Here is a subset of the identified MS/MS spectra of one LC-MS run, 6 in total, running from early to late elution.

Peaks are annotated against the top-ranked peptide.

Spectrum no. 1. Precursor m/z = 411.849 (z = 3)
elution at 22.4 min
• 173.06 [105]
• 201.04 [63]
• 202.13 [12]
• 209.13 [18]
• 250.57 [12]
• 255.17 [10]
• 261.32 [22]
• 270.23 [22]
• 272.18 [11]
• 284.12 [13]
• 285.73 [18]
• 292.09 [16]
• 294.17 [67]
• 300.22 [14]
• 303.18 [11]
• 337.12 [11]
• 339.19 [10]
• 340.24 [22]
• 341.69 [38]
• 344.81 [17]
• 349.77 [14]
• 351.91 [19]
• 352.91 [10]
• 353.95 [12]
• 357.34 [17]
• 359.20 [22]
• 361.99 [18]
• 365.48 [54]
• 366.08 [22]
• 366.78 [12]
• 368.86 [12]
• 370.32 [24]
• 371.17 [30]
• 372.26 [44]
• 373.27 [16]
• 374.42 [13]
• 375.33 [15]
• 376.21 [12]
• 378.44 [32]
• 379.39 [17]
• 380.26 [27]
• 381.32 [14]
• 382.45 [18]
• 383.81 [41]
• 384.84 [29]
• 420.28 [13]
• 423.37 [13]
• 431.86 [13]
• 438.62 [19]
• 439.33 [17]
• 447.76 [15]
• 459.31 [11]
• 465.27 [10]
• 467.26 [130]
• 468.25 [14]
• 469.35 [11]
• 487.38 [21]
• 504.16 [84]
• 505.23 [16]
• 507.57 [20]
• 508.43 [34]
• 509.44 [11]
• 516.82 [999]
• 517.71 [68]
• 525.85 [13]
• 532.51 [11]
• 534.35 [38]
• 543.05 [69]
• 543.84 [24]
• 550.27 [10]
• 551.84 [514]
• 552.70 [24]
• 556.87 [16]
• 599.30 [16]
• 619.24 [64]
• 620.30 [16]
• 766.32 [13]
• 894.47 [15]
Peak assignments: 551.84 -> y9(2+); 504.16 -> y4; 619.24 -> y5; 372.26 -> y3-NH3; 383.81 -> y6(2+); 371.17 -> y3-H2O; 340.24 -> b3; 261.32 -> y2; 620.30 -> y5 isotope; 505.23 -> y4 isotope
Possible peptides:
* MAHQFDDQNK (99%)

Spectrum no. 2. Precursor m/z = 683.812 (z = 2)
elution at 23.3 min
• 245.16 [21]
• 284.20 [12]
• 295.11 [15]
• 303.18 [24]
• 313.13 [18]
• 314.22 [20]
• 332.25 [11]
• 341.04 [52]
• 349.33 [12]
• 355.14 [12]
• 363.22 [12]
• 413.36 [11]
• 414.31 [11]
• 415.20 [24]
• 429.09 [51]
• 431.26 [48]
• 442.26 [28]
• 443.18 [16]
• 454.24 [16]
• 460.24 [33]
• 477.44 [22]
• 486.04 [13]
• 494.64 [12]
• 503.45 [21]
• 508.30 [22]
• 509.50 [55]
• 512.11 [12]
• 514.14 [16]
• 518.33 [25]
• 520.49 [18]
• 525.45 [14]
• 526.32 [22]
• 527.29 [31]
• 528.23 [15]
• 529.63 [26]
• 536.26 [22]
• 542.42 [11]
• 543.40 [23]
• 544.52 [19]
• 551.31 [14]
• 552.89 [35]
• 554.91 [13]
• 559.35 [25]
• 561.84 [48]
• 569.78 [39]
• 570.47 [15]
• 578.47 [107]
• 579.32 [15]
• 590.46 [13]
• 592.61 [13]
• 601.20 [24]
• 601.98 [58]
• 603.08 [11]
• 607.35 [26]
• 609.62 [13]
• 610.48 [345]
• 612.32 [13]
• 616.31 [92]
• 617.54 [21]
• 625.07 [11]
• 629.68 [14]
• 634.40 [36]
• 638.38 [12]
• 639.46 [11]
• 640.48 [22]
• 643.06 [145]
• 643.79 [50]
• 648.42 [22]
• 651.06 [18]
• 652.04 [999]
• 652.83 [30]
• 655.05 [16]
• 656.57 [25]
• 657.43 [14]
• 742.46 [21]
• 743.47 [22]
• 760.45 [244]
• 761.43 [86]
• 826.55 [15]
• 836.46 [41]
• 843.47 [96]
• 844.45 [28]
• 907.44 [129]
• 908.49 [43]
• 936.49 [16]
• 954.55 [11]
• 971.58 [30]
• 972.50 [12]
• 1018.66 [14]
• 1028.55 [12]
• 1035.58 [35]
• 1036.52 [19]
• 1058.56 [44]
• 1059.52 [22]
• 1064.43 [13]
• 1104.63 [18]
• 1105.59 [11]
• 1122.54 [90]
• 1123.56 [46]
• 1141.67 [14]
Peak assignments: 610.48 -> y11(2+); 760.45 -> y7; 907.44 -> y8; 616.31 -> y5; 1122.54 -> y10; 761.43 -> y7 isotope; 431.26 -> y3; 561.84 -> y10(2+); 1123.56 -> y10 isotope; 1035.58 -> y9; 460.24 -> b4; 442.26 -> b4-H2O; 607.35 -> b5; 518.33 -> y9(2+); 559.35 -> y4; 303.18 -> y2; 743.47 -> y7-NH3; 742.46 -> y7-H2O; 245.16 -> b2; 1036.52 -> y9 isotope
Possible peptides:
* FPSQM[+15.9949]SGGQQQR (99%)

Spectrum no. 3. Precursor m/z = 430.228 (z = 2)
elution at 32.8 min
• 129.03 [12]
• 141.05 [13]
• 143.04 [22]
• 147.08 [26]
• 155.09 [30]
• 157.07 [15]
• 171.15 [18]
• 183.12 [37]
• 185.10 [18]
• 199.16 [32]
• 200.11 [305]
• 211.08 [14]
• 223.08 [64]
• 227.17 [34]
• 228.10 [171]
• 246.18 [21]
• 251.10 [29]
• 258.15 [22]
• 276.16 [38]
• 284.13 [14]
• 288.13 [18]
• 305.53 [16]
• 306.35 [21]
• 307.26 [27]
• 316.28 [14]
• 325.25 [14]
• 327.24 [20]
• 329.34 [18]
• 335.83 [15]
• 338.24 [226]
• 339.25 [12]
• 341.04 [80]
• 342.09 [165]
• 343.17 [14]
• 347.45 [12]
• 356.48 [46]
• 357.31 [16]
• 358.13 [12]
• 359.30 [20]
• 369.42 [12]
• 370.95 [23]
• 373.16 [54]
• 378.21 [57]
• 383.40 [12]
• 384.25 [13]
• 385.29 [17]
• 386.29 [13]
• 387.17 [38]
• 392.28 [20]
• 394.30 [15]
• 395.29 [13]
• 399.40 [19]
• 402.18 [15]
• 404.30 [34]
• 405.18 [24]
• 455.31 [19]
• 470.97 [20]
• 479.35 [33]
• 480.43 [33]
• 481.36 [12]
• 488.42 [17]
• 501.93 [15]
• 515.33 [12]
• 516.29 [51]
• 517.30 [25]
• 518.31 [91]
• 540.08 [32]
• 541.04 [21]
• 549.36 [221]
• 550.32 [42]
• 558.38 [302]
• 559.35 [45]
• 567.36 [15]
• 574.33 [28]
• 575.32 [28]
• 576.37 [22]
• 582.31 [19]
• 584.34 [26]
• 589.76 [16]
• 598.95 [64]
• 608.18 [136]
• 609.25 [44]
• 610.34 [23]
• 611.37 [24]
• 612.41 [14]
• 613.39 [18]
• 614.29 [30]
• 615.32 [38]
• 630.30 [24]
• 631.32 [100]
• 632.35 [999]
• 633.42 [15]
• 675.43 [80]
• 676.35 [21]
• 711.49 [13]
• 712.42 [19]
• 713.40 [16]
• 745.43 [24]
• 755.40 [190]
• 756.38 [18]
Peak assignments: 632.35 -> y5; 200.11 -> a2; 228.10 -> b2; 342.09 -> b3; 518.31 -> y4; 387.17 -> y3-H2O; 615.32 -> y5-NH3; 276.16 -> y2; 614.29 -> y5-H2O; 147.08 -> y1; 584.34 -> b5; 745.43 -> y6; 405.18 -> y3; 258.15 -> y2-H2O; 633.42 -> y5 isotope
Possible peptides:
* NINIEEK (99%)

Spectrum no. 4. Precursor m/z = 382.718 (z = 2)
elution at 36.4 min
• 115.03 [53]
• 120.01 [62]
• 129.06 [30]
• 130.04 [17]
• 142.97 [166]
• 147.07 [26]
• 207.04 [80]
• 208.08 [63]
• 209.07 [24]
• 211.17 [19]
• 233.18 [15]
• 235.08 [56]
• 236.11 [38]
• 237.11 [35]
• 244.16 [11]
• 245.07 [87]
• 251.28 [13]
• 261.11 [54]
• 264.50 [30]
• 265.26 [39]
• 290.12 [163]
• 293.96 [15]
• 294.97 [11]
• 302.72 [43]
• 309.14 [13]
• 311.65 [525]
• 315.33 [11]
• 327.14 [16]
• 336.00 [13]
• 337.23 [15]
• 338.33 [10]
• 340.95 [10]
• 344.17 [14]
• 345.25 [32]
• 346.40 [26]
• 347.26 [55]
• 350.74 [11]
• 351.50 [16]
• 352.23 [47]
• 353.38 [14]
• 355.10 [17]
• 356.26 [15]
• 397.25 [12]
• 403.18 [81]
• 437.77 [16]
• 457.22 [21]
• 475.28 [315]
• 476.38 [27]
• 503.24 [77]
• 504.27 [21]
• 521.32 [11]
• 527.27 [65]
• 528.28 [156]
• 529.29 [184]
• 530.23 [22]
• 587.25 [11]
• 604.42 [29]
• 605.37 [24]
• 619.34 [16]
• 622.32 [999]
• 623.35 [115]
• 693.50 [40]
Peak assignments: 622.32 -> y5; 311.65 -> y5(2+); 475.28 -> y4; 142.97 -> b2; 290.12 -> b3; 623.35 -> y5 isotope; 403.18 -> b4; 120.01 -> imm F; 347.26 -> y6(2+); 261.11 -> y2; 115.03 -> a2; 693.50 -> y6; 129.06 -> y1-H2O; 476.38 -> y4 isotope; 147.07 -> y1; 457.22 -> y4-H2O; 504.27 -> b5
Possible peptides:
* AAFLTNK (99%)

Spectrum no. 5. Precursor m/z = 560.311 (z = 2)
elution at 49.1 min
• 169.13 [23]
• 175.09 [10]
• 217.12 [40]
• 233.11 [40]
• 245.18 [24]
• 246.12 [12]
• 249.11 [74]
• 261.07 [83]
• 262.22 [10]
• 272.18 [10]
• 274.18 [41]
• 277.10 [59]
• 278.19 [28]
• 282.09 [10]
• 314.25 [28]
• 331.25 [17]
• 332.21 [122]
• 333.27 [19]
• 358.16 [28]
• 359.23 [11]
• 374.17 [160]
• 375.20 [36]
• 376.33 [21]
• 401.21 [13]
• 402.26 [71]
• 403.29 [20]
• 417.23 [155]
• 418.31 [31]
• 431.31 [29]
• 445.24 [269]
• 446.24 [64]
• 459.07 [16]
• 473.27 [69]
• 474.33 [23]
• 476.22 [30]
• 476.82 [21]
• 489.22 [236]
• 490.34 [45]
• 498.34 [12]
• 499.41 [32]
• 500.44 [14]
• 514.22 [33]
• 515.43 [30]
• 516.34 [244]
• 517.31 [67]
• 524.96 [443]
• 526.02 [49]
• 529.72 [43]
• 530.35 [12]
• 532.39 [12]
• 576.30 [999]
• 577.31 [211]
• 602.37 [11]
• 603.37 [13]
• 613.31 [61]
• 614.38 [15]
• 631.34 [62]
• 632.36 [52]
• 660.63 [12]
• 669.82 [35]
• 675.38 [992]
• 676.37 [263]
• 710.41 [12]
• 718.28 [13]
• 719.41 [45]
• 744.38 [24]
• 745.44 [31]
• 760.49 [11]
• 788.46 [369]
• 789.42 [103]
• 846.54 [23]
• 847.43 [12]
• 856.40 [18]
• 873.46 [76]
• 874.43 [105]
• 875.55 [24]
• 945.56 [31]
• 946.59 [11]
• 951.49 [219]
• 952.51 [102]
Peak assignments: 576.30 -> y5; 675.38 -> y6; 524.96 -> y9(2+); 788.46 -> y7; 445.24 -> b4; 676.37 -> y6 isotope; 489.22 -> y4; 951.49 -> y8; 577.31 -> y5 isotope; 417.23 -> a4; 332.21 -> b3; 789.42 -> y7 isotope; 952.51 -> y8 isotope; 402.26 -> y3; 446.24 -> b4 isotope; 631.34 -> b6; 613.31 -> b6-H2O; 490.34 -> y4 isotope; 274.18 -> y2; 945.56 -> b9; 476.22 -> y8(2+); 314.25 -> b3-H2O; 169.13 -> b2; 846.54 -> b8; 403.29 -> y3 isotope; 614.38 -> b6-H2O isotope; 847.43 -> b8 isotope; 946.59 -> b9 isotope
Possible peptides:
* APYLVSSQVR (99%)

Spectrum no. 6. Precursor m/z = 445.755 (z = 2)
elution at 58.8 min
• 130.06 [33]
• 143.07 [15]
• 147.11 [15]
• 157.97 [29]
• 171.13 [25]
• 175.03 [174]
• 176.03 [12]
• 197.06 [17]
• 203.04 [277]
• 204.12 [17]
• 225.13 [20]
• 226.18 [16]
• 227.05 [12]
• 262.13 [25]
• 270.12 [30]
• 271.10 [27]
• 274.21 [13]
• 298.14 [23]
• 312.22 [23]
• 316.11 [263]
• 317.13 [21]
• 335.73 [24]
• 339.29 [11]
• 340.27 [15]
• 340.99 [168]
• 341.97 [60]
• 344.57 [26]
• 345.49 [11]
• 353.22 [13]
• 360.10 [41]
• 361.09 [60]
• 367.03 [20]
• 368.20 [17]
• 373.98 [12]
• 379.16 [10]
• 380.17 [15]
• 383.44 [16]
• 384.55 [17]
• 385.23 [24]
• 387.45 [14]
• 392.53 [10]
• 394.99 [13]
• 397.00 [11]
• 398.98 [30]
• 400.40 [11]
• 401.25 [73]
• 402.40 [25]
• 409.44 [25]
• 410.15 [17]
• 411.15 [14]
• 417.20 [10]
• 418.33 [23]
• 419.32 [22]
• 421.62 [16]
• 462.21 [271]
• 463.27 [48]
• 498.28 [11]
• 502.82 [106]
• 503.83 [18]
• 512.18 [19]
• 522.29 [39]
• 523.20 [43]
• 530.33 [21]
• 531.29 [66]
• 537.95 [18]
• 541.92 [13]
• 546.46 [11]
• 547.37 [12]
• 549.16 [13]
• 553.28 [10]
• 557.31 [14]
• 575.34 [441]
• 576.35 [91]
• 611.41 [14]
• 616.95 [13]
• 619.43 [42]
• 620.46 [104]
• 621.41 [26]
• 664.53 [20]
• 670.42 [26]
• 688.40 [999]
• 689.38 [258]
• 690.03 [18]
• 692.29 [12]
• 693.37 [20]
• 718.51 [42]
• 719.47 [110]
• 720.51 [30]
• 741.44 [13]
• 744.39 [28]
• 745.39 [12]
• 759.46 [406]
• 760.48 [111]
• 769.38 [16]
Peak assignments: 688.40 -> y6; 575.34 -> y5; 759.46 -> y7; 203.04 -> b2; 462.21 -> y4; 316.11 -> b3; 689.38 -> y6 isotope; 175.03 -> a2; 760.48 -> y7 isotope; 576.35 -> y5 isotope; 401.25 -> a4; 361.09 -> y3; 463.27 -> y4 isotope; 130.06 -> y1-NH3; 744.39 -> b7; 670.42 -> y6-H2O; 262.13 -> y2; 298.14 -> b3-H2O; 530.33 -> b5; 745.39 -> b7 isotope
Possible peptides:
* MALLTVDK (99%)

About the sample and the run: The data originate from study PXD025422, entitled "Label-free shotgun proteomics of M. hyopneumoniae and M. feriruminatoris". Organisms in this study: Mesomycoplasma hyopneumoniae 232 and Mycoplasma feriruminatoris. Whole-proteome label-free shotgun comparison of a slow-growing mycoplasma (M. hyopneumoniae) and a fast-growing one (M. feriruminatoris) to study proteome features linked to growth rate. Cells of each species were grown in their own medium, lysed with urea or SDS buffer, with two biological replicates per condition and species. The sample: strain: 232; material: cells; medium: Hayflick medium without glucose with 0.5% sodium pyruvate; time: 48 h growth. Protease: trypsin. The instrument was LTQ Orbitrap Velos, and the fragmentation method was CID. Fragment masses are of low resolution, good to about 0.5 m/z.